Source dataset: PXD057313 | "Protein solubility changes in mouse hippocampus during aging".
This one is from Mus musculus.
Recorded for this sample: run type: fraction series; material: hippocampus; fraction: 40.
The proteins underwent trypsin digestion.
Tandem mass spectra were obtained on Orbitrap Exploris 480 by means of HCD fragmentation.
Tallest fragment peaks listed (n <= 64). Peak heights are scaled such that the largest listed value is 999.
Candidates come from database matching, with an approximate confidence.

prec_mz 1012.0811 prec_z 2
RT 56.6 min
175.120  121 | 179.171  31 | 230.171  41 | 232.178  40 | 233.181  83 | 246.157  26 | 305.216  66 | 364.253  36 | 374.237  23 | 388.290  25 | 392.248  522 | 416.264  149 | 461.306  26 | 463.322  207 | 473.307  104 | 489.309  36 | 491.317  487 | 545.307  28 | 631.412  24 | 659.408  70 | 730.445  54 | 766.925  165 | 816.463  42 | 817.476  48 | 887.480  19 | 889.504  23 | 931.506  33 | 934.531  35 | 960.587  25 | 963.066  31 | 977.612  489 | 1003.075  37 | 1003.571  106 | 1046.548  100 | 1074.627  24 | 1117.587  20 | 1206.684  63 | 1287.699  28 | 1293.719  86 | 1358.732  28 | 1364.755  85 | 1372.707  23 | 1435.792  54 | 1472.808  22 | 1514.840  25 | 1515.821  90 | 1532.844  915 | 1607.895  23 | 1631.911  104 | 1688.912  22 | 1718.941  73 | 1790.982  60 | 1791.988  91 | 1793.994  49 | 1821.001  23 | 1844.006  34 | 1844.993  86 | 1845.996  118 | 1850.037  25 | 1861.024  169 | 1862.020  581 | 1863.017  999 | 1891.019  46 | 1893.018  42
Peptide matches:
1) [TMTpro]-SVPAASGGDK[TMTpro]EAVAR (99%)
PTMs: a TMTpro tag on the N-terminus and a TMTpro tag on K10; Precursor error: +6.0 ppm; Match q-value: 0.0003; Species: Mus musculus; Observed mass: 2022.148 Da; Order taken from the database: G7-D9, A12-V13
Peak assignments:
m/z 175.120: y1
m/z 246.157: y2
m/z 305.216: tag ion
m/z 364.253: a1
m/z 392.248: b1
m/z 416.264: y4
m/z 463.322: a2
m/z 473.307: b2-H2O
m/z 491.317: b2
m/z 545.307: y5
m/z 631.412: a4
m/z 659.408: b4
m/z 730.445: b5
m/z 766.925: y13^2+
m/z 816.463: y14^2+
m/z 817.476: b6
m/z 889.504: b13^2+
m/z 960.587: y6-NH3
m/z 977.612: y6
m/z 1003.075: parent-H2O^2+
m/z 1003.571: parent-NH3^2+
m/z 1046.548: b9
m/z 1074.627: y7-H2O
m/z 1206.684: y9
m/z 1293.719: y10
m/z 1364.755: y11
m/z 1435.792: y12
m/z 1514.840: y13-H2O
m/z 1515.821: y13-NH3
m/z 1532.844: y13
m/z 1607.895: b11
m/z 1631.911: y14